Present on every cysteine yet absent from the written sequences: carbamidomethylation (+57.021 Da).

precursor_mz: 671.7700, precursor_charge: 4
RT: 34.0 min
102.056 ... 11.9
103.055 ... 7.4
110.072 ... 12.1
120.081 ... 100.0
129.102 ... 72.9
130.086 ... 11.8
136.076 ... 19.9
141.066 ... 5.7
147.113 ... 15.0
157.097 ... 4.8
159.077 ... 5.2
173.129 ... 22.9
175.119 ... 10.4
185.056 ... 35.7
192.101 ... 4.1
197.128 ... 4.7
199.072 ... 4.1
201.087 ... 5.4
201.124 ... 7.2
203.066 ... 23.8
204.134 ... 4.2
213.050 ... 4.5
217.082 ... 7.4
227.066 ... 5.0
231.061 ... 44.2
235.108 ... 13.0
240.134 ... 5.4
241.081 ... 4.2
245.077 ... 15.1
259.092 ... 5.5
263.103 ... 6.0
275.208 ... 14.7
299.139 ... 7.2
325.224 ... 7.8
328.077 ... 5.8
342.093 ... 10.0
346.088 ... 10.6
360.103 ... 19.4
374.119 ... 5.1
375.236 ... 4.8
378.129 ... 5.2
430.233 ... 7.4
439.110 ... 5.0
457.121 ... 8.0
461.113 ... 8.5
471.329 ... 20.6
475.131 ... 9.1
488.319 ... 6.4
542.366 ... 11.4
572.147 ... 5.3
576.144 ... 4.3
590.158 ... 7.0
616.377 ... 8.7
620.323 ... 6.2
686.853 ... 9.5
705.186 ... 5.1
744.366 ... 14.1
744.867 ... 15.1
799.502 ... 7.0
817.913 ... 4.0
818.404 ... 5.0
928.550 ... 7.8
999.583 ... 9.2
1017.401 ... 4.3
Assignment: DDEDDDDDDFDDEEAEEKAPVKK (confident, 99%)
Modified residues: none; Elemental formula: C108H158N26O54; Precursor mass error: +3.4 ppm; Matched intensity: 72%; Protein match: Nucleophosmin (NPM1, P06748); Position in protein: 172-194; Neutral mass: 2683.051 Da; Order not shown by the fragments: D7-F10, D12-E14, E17-K18, P20-V21
Identified fragments: 102.056 imm. E | 120.081 imm. F | 129.102 y1-H2O+ | 130.086 y1-NH3+ | 147.113 y1+ | 197.128 int(PV) | 201.087 int(EA) | 203.066 a2+ | 213.050 b2-H2O+ | 217.082 int(DE-CO) | 227.066 int(DE-H2O) | 231.061 b2+ | 235.108 int(DF-CO) | 241.081 int(EE-H2O) | 245.077 int(DE) | 259.092 int(EE) | 263.103 int(DF) | 275.208 y2+ | 325.224 int(PVK) | 342.093 b3-H2O+ | 346.088 int(DDD) | 360.103 b3+ | 374.119 int(DEE) | 378.129 int(DDF) | 457.121 b4-H2O+ | 461.113 int(DDDD) | 471.329 y4+ | 475.131 b4+ | 542.366 y5+ | 572.147 b5-H2O+ | 590.158 b5+ | 686.853 y12++ | 705.186 b6+ | 744.366 y13++ | 744.867 y13++ isotope | 799.502 y7+ | 928.550 y8+ | 999.583 y9+

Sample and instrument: Material from Homo sapiens was analysed. The sample: strain: primary human umbilical vein endothelial cells (HUVEC); material: cells; extract: nuclear protein fraction; treatment: untreated control; method: Q Exactive, data-dependent label-free. Fragmented by HCD.